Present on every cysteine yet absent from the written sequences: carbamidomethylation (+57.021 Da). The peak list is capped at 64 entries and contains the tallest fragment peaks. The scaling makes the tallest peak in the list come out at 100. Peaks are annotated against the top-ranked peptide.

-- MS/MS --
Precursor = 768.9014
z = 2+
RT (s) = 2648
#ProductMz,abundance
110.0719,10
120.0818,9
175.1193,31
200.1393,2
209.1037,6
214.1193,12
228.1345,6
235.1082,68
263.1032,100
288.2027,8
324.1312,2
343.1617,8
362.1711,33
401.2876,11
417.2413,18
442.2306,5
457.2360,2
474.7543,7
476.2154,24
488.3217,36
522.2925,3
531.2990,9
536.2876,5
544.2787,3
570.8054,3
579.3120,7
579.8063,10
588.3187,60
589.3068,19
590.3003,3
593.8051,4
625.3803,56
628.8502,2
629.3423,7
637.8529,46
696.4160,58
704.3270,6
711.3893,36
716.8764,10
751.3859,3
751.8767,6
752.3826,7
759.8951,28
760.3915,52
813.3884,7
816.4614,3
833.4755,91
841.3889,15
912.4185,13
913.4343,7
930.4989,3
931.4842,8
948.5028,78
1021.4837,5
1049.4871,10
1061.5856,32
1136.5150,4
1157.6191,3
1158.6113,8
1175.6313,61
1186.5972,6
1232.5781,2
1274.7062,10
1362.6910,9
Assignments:
y1 +R	175.12
y2 +L	288.20
y3 +L	401.29
y4 +S	488.32
y5 +H	625.38
y6 +A	696.42
y7 +H	833.48
y7^2	417.24
y8 +D	948.50
y8^2	474.75
y9 +L	1061.59
y9^2	531.30
y10 +N	1175.63
y10^2	588.32
y11 +V	1274.71
y11^2	637.85
y12^2 +F	711.39
b2 +DF	263.10
b3 +V	362.17
b4 +N	476.22
b6 +LD	704.33
b7 +H	841.39
b8 +A	912.42
b9 +H	1049.49
b10 +S	1136.52
b12 +LL	1362.69
y8-18	930.50
y8-17	931.48
y9-18^2	522.29
y10-18	1157.62
y10-17	1158.61
y10-18^2	579.31
y10-17^2	579.81
y11-18^2	628.85
y11-17^2	629.34
b11-17	1232.58
a2	235.11
a7	813.39
a9	1021.48
parent-18^2	759.90
parent-17^2	760.39
int(NL-28)	200.14
int(HA)	209.10
int(VN)	214.12
int(NL)	228.13
int(DHA)	324.13
int(NLD)	343.16
int(VNLD)	442.23
imm(H)	110.07
imm(F)	120.08
Best match: DFVNLDHAHSLLR [99%]
Modifications: none
Elemental formula: C68H105N21O20
Precursor mass error: +2.5 ppm
Explained intensity: 93%
Protein match: Programmed cell death protein 2-like (PDCD2L, Q9BRP1)
Protein positions: 200-212
Residues the ladder does not order: none

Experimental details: This sample is of Homo sapiens origin. Digested with trypsin. Ions fragmented via HCD.